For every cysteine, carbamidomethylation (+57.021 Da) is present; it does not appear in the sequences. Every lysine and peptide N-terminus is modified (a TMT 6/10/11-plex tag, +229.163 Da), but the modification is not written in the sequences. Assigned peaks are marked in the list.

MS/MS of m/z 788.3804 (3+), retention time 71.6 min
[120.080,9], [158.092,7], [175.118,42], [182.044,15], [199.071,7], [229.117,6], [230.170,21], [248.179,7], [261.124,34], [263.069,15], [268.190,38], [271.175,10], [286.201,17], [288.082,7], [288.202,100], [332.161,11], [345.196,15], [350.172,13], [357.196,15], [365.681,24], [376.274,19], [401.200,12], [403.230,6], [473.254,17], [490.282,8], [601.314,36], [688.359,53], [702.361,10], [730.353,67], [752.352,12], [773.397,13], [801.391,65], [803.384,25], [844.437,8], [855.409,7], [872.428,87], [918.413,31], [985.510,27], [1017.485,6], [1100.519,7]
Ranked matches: none found

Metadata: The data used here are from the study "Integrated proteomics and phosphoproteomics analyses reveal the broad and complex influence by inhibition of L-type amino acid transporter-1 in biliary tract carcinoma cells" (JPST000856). The sample is from Homo sapiens. Conditions of this sample: strain: KKU-100; material: biliary tract cancer cells; extract: IMAC phosphopeptide enrichment. Digested with trypsin. The experiment used Q Exactive as its mass spectrometer.